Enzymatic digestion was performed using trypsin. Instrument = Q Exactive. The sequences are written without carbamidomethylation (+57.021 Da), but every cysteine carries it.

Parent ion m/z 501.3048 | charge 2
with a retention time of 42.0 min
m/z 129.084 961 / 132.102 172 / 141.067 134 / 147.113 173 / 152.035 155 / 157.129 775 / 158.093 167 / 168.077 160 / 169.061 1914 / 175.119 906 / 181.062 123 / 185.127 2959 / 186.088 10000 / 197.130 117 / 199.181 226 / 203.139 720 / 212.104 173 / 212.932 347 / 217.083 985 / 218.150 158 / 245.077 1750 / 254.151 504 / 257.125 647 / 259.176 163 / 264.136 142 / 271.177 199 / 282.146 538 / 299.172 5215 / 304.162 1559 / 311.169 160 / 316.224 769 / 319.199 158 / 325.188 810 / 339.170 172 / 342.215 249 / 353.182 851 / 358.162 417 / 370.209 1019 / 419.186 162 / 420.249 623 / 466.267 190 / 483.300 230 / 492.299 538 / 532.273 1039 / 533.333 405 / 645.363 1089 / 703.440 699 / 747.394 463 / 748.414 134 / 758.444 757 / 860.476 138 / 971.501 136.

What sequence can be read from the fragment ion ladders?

The precursor ion at m/z 501.3048 carries charge 2+, so its neutral mass is 1000.595 Da.

The y ladder begins at 19.018 (water plus a proton) and is read from the C-terminus:
y1 147.113: +128.095 = K
y2 218.150: +71.037 = A
y3 319.199: +101.049 = T
y4 420.249: +101.050 = T
y5 533.333: +113.084 = L/I
y7 703.440: +170.107 = a gap that fits A + V, or G + L/I (order open)
From the final y ion to the whole peptide (MH+): 298.16 = an unread stretch

b ions in order from the N-terminus, measured from a proton (1.007):
b2 186.088: +185.081 = a gap that fits A + N, or G + Q (order open)
b3 299.172: +113.084 = L/I

From these steps alone: [185.081 Da]L[170.107 Da]LTTAK. Mass does not tell L from I, so L stands for either.

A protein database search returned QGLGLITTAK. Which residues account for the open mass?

QG accounts for the 185.081 gap (calc. 185.080).
GL accounts for the 170.107 gap (calc. 170.106).
Total: 1000.592 Da calculated, 1000.595 Da from the precursor.

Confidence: 0.99
Marked peaks:
186.09 b2
299.17 b3
169.06 b2-NH3
703.44 y7
420.25 y4
282.15 b3-NH3
492.30 prec-H2O 2+
533.33 y5
271.18 a3
147.11 y1
339.17 b4-NH3
158.09 a2
168.08 b2-H2O
319.20 y3
218.15 y2
Another precursor seems to contribute: DELIIDER (2+, m/z 501.76): y1 175.12, b2 245.08, y2 304.16, b3 358.16, y4 532.27, y5 645.36, y6 758.44